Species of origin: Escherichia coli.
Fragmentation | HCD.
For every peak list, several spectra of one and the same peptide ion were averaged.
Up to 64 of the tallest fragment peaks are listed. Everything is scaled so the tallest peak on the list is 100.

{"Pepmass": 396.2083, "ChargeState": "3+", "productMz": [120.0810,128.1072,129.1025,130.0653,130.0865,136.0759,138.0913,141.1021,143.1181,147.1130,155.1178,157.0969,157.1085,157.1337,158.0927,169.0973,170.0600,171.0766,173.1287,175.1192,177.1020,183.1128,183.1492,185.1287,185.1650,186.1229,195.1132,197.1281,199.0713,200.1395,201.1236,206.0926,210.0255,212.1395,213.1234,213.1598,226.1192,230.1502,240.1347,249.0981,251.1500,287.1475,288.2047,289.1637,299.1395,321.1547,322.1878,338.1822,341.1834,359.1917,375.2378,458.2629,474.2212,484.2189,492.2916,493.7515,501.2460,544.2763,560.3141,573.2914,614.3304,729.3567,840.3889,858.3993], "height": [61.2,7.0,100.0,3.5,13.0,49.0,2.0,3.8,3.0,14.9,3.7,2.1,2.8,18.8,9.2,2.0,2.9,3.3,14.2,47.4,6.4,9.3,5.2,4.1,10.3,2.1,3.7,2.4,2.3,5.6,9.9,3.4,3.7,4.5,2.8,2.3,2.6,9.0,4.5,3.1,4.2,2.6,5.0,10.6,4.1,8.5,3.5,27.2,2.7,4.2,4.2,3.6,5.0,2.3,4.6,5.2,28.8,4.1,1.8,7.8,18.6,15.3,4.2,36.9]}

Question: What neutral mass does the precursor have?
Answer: Take the m/z, subtract 1.00728, multiply what remains by 3, and you get 1185.603 Da.

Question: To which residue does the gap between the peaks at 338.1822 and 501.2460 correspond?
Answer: gap=163.0638; residue=tyrosine (Y); residue mass=163.0633

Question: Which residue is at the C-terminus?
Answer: R (arginine).

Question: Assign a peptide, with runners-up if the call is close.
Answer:
* VTKEDLYYR (prob. 99%)

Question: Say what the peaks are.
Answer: immonium Y (136.0759) | y1-H2O+ (157.1085) | y1-NH3+ (158.0927) | a2+ (173.1287) | y1+ (175.1192) | b2-H2O+ (183.1128) | b2+ (201.1236) | TK-H2O internal (212.1395) | TK internal (230.1502) | b5++ (287.1475) | y2-NH3+ (321.1547) | y2+ (338.1822) | TKE-H2O internal (341.1834) | TKE internal (359.1917) | b4+ (458.2629) | TKED internal (474.2212) | y3-NH3+ (484.2189) | y7++ (493.7515) | y3+ (501.2460) | y8++ (544.2763) | b5+ (573.2914) | y4+ (614.3304) | y5+ (729.3567) | y6-H2O+ (840.3889) | y6+ (858.3993)

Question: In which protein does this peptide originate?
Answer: Peptidyl-lysine N-acetyltransferase PatZ (patZ, P76594), residues 746 to 754.